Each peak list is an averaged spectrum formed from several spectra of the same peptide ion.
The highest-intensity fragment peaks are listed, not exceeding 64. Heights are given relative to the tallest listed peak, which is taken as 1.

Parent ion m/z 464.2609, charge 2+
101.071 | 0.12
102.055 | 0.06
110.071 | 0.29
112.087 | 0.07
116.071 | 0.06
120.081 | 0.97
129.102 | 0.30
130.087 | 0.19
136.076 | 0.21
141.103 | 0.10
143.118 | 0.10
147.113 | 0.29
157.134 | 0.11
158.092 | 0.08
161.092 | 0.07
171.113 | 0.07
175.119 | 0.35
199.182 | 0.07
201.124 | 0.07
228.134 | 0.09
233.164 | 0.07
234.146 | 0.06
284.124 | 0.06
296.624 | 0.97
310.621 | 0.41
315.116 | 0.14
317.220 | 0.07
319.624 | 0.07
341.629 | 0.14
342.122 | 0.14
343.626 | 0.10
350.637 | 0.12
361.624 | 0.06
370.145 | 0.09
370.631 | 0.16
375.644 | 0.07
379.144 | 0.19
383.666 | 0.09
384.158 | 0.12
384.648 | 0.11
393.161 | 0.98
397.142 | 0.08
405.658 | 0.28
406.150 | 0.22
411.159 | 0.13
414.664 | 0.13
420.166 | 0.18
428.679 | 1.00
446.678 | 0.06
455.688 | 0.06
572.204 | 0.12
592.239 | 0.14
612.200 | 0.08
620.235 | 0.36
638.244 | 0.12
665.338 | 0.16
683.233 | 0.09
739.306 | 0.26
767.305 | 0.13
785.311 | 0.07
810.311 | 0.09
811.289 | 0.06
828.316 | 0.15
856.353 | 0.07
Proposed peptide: PADVIDGIK
Conf.: probable
Other contenders: n/a
Mods: none
Chemical formula: C41H70N10O14
Calculated monoisotopic mass: 926.5073 Da
Bond coverage: 3 of 8
Protein's organism: Escherichia coli
Ion assignments: 129.102 (y(1)-H2O); 147.113 (y(1)); 130.087 (y(1)-NH3); 141.103 (a(2)); 317.220 (y(3)); 284.124 (b(3))

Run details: Derived from Escherichia coli. Fragmentation mode: HCD.